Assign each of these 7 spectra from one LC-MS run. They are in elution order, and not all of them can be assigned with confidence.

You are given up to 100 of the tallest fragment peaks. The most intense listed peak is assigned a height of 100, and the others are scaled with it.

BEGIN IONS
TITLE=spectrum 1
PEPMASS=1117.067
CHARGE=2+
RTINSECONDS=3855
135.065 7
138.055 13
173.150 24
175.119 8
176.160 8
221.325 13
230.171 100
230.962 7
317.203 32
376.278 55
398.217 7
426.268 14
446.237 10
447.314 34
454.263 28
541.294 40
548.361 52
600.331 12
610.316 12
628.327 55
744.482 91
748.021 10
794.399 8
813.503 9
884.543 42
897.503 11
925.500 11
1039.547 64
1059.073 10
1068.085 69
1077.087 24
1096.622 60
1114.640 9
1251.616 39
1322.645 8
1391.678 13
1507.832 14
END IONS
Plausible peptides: {"[TMT6plex]-SHSSPSLNPDAS[Phospho]PVTAK[TMT6plex]": 0.99}
Theoretical neutral mass: 2232.1193 Da; Explained intensity: 85%; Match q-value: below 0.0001
Peaks accounted for: 376.278 y1, 447.314 y2, 548.361 y3, 744.482 y5, 317.203 b1, 454.263 b2, 541.294 b3, 628.327 b4, 925.500 b7, 1039.547 b8, 1251.616 b10, 1322.645 b11, 813.503 y6-H3PO4, 884.543 y7-H3PO4, 1096.622 y9-H3PO4, 1507.832 y13-H3PO4, 610.316 b4-H2O, 794.399 b6-H2O, 1391.678 b12-H3PO4, 426.268 a2, 600.331 a4, 897.503 a7, 1068.085 p-H3PO4++, 230.171 tag ion

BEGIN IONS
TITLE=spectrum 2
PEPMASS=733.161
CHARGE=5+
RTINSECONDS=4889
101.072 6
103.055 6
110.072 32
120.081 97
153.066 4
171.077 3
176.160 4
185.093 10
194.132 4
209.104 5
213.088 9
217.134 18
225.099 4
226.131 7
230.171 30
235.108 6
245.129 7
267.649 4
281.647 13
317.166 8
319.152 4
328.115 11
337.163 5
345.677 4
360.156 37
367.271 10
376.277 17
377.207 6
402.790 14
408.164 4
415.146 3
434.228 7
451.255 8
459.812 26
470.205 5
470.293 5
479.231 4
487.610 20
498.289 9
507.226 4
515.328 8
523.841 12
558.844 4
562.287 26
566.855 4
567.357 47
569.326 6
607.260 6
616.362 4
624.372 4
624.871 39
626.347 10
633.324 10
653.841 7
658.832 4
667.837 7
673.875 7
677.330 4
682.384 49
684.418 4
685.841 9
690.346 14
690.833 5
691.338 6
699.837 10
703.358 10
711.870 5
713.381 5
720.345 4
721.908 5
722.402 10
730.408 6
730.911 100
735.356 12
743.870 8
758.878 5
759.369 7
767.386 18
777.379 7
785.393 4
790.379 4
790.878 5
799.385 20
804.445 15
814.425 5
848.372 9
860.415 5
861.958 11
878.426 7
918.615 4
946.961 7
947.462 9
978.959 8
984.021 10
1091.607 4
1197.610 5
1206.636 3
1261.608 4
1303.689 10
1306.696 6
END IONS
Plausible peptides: {"[TMT6plex]-M[Oxidation]GQAGSTIS[Phospho]NSHAQPFDFPDDSQNAK[TMT6plex]K[TMT6plex]": 0.55, "[TMT6plex]-M[Oxidation]GQAGSTISNS[Phospho]HAQPFDFPDDSQNAK[TMT6plex]K[TMT6plex]": 0.40}
The peaks do not settle the modification site.
Peaks accounted for (best match): 376.277 y1, 367.271 y2++, 402.790 y3++, 918.615 y4, 459.812 y4++, 523.841 y5++, 567.357 y6++, 624.871 y7++, 682.384 y8++, 730.911 y9++, 487.610 y9+++, 804.445 y10++, 861.958 y11++, 984.021 y13++, 377.207 b1, 434.228 b2, 562.287 b3, 633.324 b4, 690.346 b5, 777.379 b6, 878.426 b7, 848.372 b14++, 515.328 y5-NH3++, 558.844 y6-NH3++, 616.362 y7-NH3++, 673.875 y8-NH3++, 721.908 y9-H2O++, 722.402 y9-NH3++, 498.289 b3-CH4SO, 569.326 b4-CH4SO, 626.347 b5-CH4SO, 713.381 b6-CH4SO, 759.369 b6-H2O, 814.425 b7-CH4SO, 860.415 b7-H2O, 1261.608 b11-H3PO4, 699.837 b12-H3PO4++, 735.356 b13-H3PO4++, 799.385 b14-H3PO4++, 978.959 b17-H3PO4++, 185.093 int PD-CO, 209.104 int HA, 213.088 int PD, 217.134 int PF-CO, 225.099 int SH, 245.129 int PF, 328.115 int PDD, 337.163 int HAQ, 360.156 int PFD, 415.146 int PDDS, 507.226 int PFDF, 101.072 Q immonium, 110.072 H immonium, 120.081 F immonium, 230.171 tag ion

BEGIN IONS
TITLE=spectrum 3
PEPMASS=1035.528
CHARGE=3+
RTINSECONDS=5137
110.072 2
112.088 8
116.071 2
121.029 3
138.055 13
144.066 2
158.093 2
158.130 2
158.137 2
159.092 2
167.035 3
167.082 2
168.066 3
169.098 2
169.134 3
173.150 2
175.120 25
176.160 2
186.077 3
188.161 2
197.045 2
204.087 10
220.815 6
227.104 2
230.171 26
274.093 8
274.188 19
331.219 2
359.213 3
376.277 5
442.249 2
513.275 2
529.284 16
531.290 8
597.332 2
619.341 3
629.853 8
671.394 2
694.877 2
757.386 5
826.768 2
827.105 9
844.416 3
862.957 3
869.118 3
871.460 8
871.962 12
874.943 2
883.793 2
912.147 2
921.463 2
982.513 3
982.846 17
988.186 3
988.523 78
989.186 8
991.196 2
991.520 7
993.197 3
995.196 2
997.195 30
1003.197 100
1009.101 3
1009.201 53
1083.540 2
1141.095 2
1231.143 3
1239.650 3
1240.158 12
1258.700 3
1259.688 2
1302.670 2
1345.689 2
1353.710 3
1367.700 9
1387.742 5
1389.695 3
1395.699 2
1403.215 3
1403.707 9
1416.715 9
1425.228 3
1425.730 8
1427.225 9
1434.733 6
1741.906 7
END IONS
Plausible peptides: {"[TMT6plex]-ETS[Phospho]PTRGEPVPAWEGK[TMT6plex]SPEQEVR": 0.70, "[TMT6plex]-ET[Phospho]SPTRGEPVPAWEGK[TMT6plex]SPEQEVR": 0.30}
The peaks do not settle the modification site.
Peaks accounted for (best match): 175.120 y1, 274.188 y2, 531.290 y4, 757.386 y6, 844.416 y7, 1258.700 y9, 629.853 y9++, 1387.742 y10, 1741.906 y13, 871.460 y13++, 1239.650 y20++, 826.768 y20+++, 359.213 b1, 158.093 y1-NH3, 513.275 y4-H2O, 1231.143 y20-NH3++, 442.249 b2-H2O, 529.284 b3-H3PO4, 874.943 b14-H3PO4++, 1302.670 b20-H3PO4++, 331.219 a1, 671.394 int K[TMT6plex]SPE, 112.088 R-NH3 immonium, 159.092 W immonium, 230.171 tag ion, 871.962 y13++ iso1

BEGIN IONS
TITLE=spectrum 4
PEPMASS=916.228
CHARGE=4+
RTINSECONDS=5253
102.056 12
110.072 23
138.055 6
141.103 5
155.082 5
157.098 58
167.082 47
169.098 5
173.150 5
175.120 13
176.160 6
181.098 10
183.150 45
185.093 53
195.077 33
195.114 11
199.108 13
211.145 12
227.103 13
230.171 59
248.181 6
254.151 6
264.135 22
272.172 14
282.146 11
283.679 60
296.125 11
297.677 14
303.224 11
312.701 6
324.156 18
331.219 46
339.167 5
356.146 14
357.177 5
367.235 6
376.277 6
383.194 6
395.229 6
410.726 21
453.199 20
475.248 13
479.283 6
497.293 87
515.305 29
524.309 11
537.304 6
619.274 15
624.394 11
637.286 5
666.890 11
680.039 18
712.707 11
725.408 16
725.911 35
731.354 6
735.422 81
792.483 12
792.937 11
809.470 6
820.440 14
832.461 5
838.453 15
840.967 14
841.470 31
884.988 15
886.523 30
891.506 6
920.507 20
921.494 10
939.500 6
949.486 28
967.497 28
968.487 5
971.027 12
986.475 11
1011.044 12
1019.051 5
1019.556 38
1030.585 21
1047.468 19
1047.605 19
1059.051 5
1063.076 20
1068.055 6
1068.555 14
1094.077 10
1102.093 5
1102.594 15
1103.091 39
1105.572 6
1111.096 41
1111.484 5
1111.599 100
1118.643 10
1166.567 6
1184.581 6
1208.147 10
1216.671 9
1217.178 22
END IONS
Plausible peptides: {"[TMT6plex]-TPSPPEEPS[Phospho]PLPSPTASPNHTLAPASPAPVRPR": 0.60, "[TMT6plex]-TPS[Phospho]PPEEPSPLPSPTASPNHTLAPASPAPVRPR": 0.20, "[TMT6plex]-TPSPPEEPSPLPS[Phospho]PTASPNHTLAPASPAPVRPR": 0.05}
The peaks do not settle the modification site.
Peaks accounted for (best match): 175.120 y1, 272.172 y2, 624.394 y5, 312.701 y5++, 792.483 y7, 1047.605 y10, 524.309 y10++, 1118.643 y11, 666.890 y13++, 735.422 y14++, 840.967 y16++, 1019.051 y20++, 1111.096 y22++, 331.219 b1, 515.305 b3, 838.453 b6, 967.497 b7, 1030.585 y10-NH3, 832.461 y16-NH3++, 1102.093 y22-H2O++, 1102.594 y22-NH3++, 497.293 b3-H2O, 820.440 b6-H2O, 949.486 b7-H2O, 303.224 a1, 939.500 a7, 264.135 int PSP-H2O, 282.146 int PSP, 324.156 int PPE, 356.146 int PEE, 357.177 int SPTA, 383.194 int PSPT, 395.229 int PLPS, 453.199 int PPEE, 637.286 int PSPPEE, 102.056 E immonium, 110.072 H immonium, 230.171 tag ion, 1103.091 y22-NH3++ iso1, 1111.599 y22++ iso1

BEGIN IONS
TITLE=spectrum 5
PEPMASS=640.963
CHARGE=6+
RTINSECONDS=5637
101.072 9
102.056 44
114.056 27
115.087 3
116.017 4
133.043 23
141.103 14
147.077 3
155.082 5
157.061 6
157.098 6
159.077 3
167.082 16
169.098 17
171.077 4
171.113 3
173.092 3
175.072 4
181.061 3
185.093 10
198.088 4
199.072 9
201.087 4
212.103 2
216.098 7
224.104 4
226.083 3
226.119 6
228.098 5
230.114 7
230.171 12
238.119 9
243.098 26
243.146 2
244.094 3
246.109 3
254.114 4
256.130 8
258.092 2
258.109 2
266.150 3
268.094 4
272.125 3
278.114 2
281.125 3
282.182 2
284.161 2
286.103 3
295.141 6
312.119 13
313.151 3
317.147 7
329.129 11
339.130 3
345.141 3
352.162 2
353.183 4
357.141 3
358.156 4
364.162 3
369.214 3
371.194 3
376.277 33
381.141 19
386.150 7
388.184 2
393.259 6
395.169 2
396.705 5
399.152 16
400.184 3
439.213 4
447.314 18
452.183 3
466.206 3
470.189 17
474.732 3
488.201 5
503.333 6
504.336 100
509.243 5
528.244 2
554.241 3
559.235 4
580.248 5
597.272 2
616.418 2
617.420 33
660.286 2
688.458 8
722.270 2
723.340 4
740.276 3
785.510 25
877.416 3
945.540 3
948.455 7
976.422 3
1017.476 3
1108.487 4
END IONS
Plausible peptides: {"[Acetyl]-AESSAATQS[Phospho]PSVSSSSSGAEPSALGGGGGSPGAC[Carbamidomethyl]PALGAK[TMT6plex]": 0.60, "[Acetyl]-AESSAATQSPSVSSSSSGAEPSALGGGGGS[Phospho]PGAC[Carbamidomethyl]PALGAK[TMT6plex]": 0.10, "none of these": 0.30}
The peaks do not settle the modification site.
Peaks accounted for (best match): 376.277 y1, 447.314 y2, 504.336 y3, 617.420 y4, 688.458 y5, 785.510 y6, 393.259 y6++, 945.540 y7, 114.056 b1, 243.098 b2, 488.201 b5, 559.235 b6, 660.286 b7, 312.119 b3-H2O, 399.152 b4-H2O, 470.189 b5-H2O, 141.103 int PA-CO, 147.077 int SS-CO, 155.082 int PG, 157.061 int SS-H2O, 157.098 int PS-CO, 159.077 int SA, 167.082 int PS-H2O, 169.098 int PA, 171.113 int LG, 173.092 int AT, 175.072 int SS, 185.093 int PS, 198.088 int SGA-H2O, 201.087 int AE, 212.103 int TQ-H2O, 216.098 int SGA, 226.119 int PGA, 228.098 int SSA-H2O, 230.114 int TQ, 238.119 int PSA-H2O, 246.109 int SSA, 256.130 int PSA, 258.092 int C[Carbamidomethyl]P, 258.109 int GAE, 266.150 int PSV-H2O, 282.182 int PAL, 284.161 int PSV, 313.151 int SPGA, 317.147 int SSAA, 329.129 int AC[Carbamidomethyl]P, 345.141 int SGAE, 369.214 int PSAL, 371.194 int PSVS, 386.150 int PGAC[Carbamidomethyl], 554.241 int PGAC[Carbamidomethyl]PA, 101.072 Q immonium, 102.056 E immonium, 133.043 C(cam) immonium, 230.171 tag ion

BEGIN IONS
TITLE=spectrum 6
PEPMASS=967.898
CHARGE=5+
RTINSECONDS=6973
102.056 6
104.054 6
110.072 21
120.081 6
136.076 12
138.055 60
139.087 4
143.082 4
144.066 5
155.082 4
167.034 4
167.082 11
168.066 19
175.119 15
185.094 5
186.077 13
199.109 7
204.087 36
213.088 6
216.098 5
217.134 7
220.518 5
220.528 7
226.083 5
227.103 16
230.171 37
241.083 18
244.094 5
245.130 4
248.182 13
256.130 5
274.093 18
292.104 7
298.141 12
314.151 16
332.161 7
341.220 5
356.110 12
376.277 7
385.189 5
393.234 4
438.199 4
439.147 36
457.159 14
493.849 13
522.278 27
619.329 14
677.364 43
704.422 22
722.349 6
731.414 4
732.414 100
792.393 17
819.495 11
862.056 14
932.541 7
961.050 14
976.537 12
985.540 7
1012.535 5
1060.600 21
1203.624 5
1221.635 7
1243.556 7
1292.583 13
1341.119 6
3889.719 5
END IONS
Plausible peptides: {"[TMT6plex]-YEPIPFSASMNESTPTGITDHIAQGPEPNLEES[Phospho]PK[TMT6plex]RK[TMT6plex]": 0.90}
Theoretical neutral mass: 4834.4134 Da; Explained intensity: 43%
Peaks accounted for: 376.277 y1, 493.849 y4++, 393.234 b1, 522.278 b2, 619.329 b3, 732.414 b4, 976.537 b6, 1221.635 b9, 819.495 y10-H3PO4++, 932.541 y12-H3PO4++, 961.050 y13-H3PO4++, 1060.600 y15-H3PO4++, 1203.624 b9-H2O, 704.422 a4, 256.130 int PTG, 314.151 int PFS-H2O, 332.161 int PFS, 438.199 int PEPN, 102.056 E immonium, 104.054 M immonium, 110.072 H immonium, 120.081 F immonium, 136.076 Y immonium, 230.171 tag ion

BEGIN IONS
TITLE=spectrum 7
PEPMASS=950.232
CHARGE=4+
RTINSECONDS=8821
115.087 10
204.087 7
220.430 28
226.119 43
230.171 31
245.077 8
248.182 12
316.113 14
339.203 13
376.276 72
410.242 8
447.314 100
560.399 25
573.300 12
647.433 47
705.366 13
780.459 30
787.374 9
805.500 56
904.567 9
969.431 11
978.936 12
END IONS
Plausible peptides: {"[TMT6plex]-HLSNVSS[Phospho]TGSIDM[Oxidation]VDSPQLATLADEVSASLAK[TMT6plex]": 0.25, "[TMT6plex]-HLSNVSSTGS[Phospho]IDM[Oxidation]VDSPQLATLADEVSASLAK[TMT6plex]": 0.20, "[TMT6plex]-HLSNVS[Phospho]STGSIDM[Oxidation]VDSPQLATLADEVSASLAK[TMT6plex]": 0.15, "[TMT6plex]-HLSNVSST[Phospho]GSIDM[Oxidation]VDSPQLATLADEVSASLAK[TMT6plex]": 0.15, "none of these": 0.25}
The peaks do not settle the modification site.
Peaks accounted for (best match): 376.276 y1, 447.314 y2, 560.399 y3, 647.433 y4, 805.500 y6, 904.567 y7, 780.459 b5, 705.366 b12-H3PO4++, 969.431 b16-H2O++, 226.119 int PQ, 245.077 int DE, 316.113 int ADE, 339.203 int PQL, 410.242 int PQLA, 230.171 tag ion

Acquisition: Taxonomy: Mus musculus. Phosphoproteomics of mouse models of neurodegeneration (CK-p25, 5XFAD, Tau P301S) in hippocampus and cortex, compared with wild-type or control mice. TMT-multiplexed peptides were enriched for phosphotyrosine, MAPK/CDK substrate motifs or global phosphopeptides. Sample conditions: method: TMT labelled, phosphopeptide enrichment, LC-MS/MS. Proteins were proteolysed with trypsin. Fragmentation was carried out by HCD.